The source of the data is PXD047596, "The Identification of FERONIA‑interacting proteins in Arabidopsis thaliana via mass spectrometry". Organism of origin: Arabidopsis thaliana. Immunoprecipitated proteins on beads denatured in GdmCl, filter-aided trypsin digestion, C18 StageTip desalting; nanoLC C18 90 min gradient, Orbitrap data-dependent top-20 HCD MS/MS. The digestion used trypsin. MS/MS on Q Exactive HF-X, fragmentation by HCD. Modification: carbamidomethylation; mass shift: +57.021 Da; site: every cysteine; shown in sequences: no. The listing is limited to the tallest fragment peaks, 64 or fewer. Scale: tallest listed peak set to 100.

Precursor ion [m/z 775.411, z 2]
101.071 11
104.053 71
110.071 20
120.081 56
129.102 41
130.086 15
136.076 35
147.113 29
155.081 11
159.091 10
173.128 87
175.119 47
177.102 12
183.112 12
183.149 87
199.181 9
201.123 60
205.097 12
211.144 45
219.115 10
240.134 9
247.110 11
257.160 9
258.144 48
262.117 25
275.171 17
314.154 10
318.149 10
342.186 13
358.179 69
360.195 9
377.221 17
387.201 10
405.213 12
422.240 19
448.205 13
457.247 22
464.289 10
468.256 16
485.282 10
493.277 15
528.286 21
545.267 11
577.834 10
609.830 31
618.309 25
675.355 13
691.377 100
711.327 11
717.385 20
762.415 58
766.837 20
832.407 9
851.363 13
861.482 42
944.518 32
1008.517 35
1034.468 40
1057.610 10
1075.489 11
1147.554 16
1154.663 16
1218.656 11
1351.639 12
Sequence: ISMPIM[Oxidation]VAPTAFQK
Confidence in the match: 99%
PTMs: oxidation on M6 | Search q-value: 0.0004 | Order not fixed by the main ion series: I1-S2, P4-I5, P9-T10
Fragment annotation: 101.07 = Q immonium, 104.05 = M immonium, 120.08 = F immonium, 129.10 = y1-H2O, 130.09 = y1-NH3, 147.11 = y1, 173.13 = a2, 183.11 = b2-H2O, 183.15 = internal-PI-CO, 201.12 = b2, 211.14 = internal-PI, 219.12 = internal-M[Oxidation]V-CO, 247.11 = internal-M[Oxidation]V, 257.16 = y2-H2O, 258.14 = y2-NH3, 275.17 = y2, 314.15 = b3-H2O, 318.15 = internal-M[Oxidation]VA, 342.19 = internal-MPI, 358.18 = internal-PIM[Oxidation], 360.20 = internal-IM[Oxidation]V, 405.21 = y3-NH3, 422.24 = y3, 457.25 = internal-PIM[Oxidation]V, 493.28 = y4, 528.29 = internal-PIM[Oxidation]VA, 577.83 = y11-CH4SO(2+), 609.83 = y11(2+), 675.36 = y12(2+), 691.38 = y6, 762.42 = y7, 861.48 = y8, 944.52 = y9-CH4SO, 1008.52 = y9, 1057.61 = y10-CH4SO, 1154.66 = y11-CH4SO, 1218.66 = y11